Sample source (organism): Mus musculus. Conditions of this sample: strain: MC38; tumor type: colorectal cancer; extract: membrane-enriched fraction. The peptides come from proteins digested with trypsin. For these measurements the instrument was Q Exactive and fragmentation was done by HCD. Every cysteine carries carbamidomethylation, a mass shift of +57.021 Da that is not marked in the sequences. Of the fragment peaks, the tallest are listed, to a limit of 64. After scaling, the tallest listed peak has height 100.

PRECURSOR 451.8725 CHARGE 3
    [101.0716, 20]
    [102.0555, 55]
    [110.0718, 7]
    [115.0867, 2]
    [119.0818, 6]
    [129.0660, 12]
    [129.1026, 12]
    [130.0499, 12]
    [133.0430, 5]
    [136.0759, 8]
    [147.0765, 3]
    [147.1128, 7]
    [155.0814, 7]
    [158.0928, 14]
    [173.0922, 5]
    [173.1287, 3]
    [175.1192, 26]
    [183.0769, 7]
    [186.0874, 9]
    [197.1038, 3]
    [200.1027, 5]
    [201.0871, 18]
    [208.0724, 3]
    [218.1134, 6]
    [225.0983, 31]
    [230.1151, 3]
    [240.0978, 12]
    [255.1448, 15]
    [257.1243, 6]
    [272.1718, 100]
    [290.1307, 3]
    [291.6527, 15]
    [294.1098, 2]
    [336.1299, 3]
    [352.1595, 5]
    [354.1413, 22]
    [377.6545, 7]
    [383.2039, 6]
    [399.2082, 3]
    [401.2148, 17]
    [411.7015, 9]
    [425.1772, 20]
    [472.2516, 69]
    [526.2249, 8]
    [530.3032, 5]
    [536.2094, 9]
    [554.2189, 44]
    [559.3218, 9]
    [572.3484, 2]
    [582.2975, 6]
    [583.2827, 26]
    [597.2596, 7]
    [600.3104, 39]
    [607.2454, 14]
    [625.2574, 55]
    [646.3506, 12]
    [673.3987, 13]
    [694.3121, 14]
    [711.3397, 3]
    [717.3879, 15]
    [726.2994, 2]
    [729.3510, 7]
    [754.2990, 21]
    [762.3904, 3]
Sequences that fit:
  SHEAEAEQAEPR	0.99
Error: -0.0 ppm | Intensity explained: 77% | Bonds covered: 10 of 11 | From protein: Protein MANBAL (Manbal, Q9D8X0) | Observed mass: 1352.596 Da
Explained peaks:
    [101.0716, 20] [imm(Q)]
    [102.0555, 55] [imm(E)]
    [110.0718, 7] [imm(H)]
    [115.0867, 2] [?]
    [119.0818, 6] [?]
    [129.0660, 12] [?]
    [129.1026, 12] [?]
    [130.0499, 12] [?]
    [133.0430, 5] [?]
    [136.0759, 8] [?]
    [147.0765, 3] [?]
    [147.1128, 7] [?]
    [155.0814, 7] [?]
    [158.0928, 14] [y1-NH3]
    [173.0922, 5] [EA-CO internal]
    [173.1287, 3] [?]
    [175.1192, 26] [y1]
    [183.0769, 7] [EA-H2O internal]
    [186.0874, 9] [?]
    [197.1038, 3] [a2]
    [200.1027, 5] [QA internal]
    [201.0871, 18] [EA internal]
    [208.0724, 3] [?]
    [218.1134, 6] [?]
    [225.0983, 31] [b2]
    [230.1151, 3] [?]
    [240.0978, 12] [?]
    [255.1448, 15] [y2-NH3]
    [257.1243, 6] [?]
    [272.1718, 100] [y2]
    [290.1307, 3] [?]
    [291.6527, 15] [y5-H2O^2+]
    [294.1098, 2] [?]
    [336.1299, 3] [b3-H2O]
    [352.1595, 5] [?]
    [354.1413, 22] [b3]
    [377.6545, 7] [b7^2+]
    [383.2039, 6] [y3-H2O]
    [399.2082, 3] [?]
    [401.2148, 17] [y3]
    [411.7015, 9] [?]
    [425.1772, 20] [b4]
    [472.2516, 69] [y4]
    [526.2249, 8] [a5]
    [530.3032, 5] [?]
    [536.2094, 9] [b5-H2O]
    [554.2189, 44] [b5]
    [559.3218, 9] [?]
    [572.3484, 2] [?]
    [582.2975, 6] [y5-H2O]
    [583.2827, 26] [y5-NH3]
    [597.2596, 7] [a6]
    [600.3104, 39] [y5]
    [607.2454, 14] [b6-H2O]
    [625.2574, 55] [b6]
    [646.3506, 12] [?]
    [673.3987, 13] [?]
    [694.3121, 14] [?]
    [711.3397, 3] [y6-H2O]
    [717.3879, 15] [?]
    [726.2994, 2] [?]
    [729.3510, 7] [y6]
    [754.2990, 21] [b7]
    [762.3904, 3] [?]